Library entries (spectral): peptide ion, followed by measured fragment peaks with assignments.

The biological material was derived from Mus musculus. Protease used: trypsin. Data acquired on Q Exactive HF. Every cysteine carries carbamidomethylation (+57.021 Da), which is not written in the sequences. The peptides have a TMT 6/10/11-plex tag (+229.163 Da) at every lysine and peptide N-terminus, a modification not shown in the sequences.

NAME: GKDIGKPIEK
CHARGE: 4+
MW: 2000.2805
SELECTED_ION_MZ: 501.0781
[120.081,118]
[136.076,120]
[141.102,31]
[157.133,44]
[158.093,45]
[159.133,46]
[173.150,41]
[175.119,193]
[175.156,55]
[176.160,76]
[183.149,66]
[186.153,34]
[188.160,114]
[223.155,53]
[229.167,36]
[230.170,1000] whole tag
[248.181,319]
[249.098,33]
[251.150,30]
[326.182,50]
[329.238,35]
[331.218,40]
[343.209,53]
[344.249,38]
[345.197,98]
[361.211,36]
[376.276,343] y1
[380.242,286] b3^2
[402.255,87]
[415.287,30]
[416.272,40]
[444.266,167]
[473.328,129]
[473.808,30]
[489.269,30]
[505.318,188] y2
[515.294,73]
[515.339,39]
[543.334,249]
[551.365,40]
[565.359,56]
[592.351,80]
[601.351,60]
[602.352,70]
[604.296,213]
[615.059,83]
[615.392,176]
[618.402,57] y3
[621.913,44] y7^2
[626.325,35]
[643.352,74]
[675.333,146]
[707.377,76]
[715.456,304] y4
[718.375,33]
[746.371,99]
[759.477,70] b3
[808.002,34]
[835.010,31]
[843.022,65]
[844.022,122]
[847.031,30]
[946.609,54]
[1085.692,36]
Estimated probability: 0.99

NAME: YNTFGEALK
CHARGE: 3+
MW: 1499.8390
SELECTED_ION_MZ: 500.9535
[120.081,1000] imm(F)
[136.076,45] imm(Y)
[136.294,36]
[170.045,39]
[175.119,117]
[187.071,169] GE internal
[221.128,47]
[230.170,813] whole tag
[248.181,149]
[281.663,37]
[331.254,47]
[365.239,110] a1
[376.276,940] y1
[385.573,40]
[393.233,256] b1
[479.282,44] a2
[489.360,456] y2
[507.277,537] b2
[560.398,286] y3
[564.297,71]
[580.329,304] a3
[590.313,64] b3-H2O
[608.324,556] b3
[657.754,38]
[709.486,99]
[727.399,47] a4
[746.460,54] y5
[755.393,66] b4
[812.413,198] b5
[941.454,61] b6
Estimated probability: 0.99

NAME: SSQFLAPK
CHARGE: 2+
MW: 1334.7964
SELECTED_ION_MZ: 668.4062
[120.081,42] imm(F)
[157.061,46]
[158.093,32]
[159.092,41]
[173.150,35]
[175.071,31]
[175.119,121]
[175.156,45]
[176.160,69]
[186.153,34]
[188.160,123]
[203.066,34]
[212.206,29]
[216.098,37]
[229.167,44]
[230.170,1000] whole tag
[244.093,33]
[248.181,181]
[272.088,29]
[272.172,85]
[276.167,41]
[289.207,73] a1
[315.259,46]
[316.200,31]
[317.202,145] b1
[318.177,28]
[318.213,37]
[331.218,93]
[343.254,59]
[359.213,260]
[363.166,36] SQF internal
[376.239,71] a2
[376.276,292] y1
[386.260,50]
[400.258,98]
[404.234,98] b2
[421.261,52]
[450.782,27]
[456.266,59]
[473.329,629] y2
[487.272,59]
[504.298,97] a3
[507.318,34]
[514.283,32] b3-H2O
[532.293,311] b3
[544.365,132] y3
[559.312,44]
[571.845,38]
[587.306,135]
[587.428,29]
[600.355,27]
[644.328,43]
[651.367,169] a4
[657.450,47] y4
[660.359,47]
[670.343,161]
[679.361,355] b4
[688.354,210]
[764.451,83] a5
[787.422,53]
[792.445,268] b5
[835.488,38] a6
[863.482,145] b6
[1178.681,49]
Estimated probability: 0.99